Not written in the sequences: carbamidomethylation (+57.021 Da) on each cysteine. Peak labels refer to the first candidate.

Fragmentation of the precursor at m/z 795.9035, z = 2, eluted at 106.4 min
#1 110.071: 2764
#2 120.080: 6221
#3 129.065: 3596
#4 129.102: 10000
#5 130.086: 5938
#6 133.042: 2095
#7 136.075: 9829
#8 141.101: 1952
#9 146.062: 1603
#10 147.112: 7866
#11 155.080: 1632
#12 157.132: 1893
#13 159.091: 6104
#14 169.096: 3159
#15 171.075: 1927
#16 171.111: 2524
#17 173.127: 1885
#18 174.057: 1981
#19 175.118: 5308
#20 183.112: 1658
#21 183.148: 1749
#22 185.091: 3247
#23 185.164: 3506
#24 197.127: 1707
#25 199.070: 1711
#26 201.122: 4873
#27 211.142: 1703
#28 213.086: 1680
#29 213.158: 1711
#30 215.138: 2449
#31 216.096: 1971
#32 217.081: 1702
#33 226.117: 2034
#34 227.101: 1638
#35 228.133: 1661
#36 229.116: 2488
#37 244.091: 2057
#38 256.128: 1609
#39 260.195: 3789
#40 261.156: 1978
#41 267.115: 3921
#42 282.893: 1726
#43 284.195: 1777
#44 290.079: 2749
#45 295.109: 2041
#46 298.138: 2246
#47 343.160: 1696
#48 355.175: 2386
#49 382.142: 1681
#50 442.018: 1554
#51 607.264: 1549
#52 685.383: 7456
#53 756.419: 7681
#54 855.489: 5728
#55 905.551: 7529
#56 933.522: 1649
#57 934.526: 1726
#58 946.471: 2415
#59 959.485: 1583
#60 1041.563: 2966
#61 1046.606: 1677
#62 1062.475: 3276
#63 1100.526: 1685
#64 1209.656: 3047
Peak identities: y1 at 147.112, y6 at 685.383, y7 at 756.419, y8 at 855.489, y9 at 1041.563, y11 at 1209.656, b2 at 295.109, b3 at 382.142, y1-H2O at 129.102, y1-NH3 at 130.086, a2 at 267.115, internal SPA at 256.128, internal APE at 298.138, internal PAW at 355.175, imm(Y) at 136.075, imm(W) at 159.091
Suggested sequence: MYSPAWVAPEALQK
Estimated confidence: almost certain
Not ruled out: none in contention
Calculated monoisotopic mass: 1589.7912 Da; Matched intensity: 41%; Bonds covered: 7 of 13; Observed mass: 1589.792 Da

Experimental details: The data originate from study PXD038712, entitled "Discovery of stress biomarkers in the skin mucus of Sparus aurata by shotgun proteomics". Origin (species): Sparus aurata. Experimental condition: material: skin mucus; treatment: hypoxia. Proteolysis was carried out with trypsin. The mass spectrometer was Q Exactive.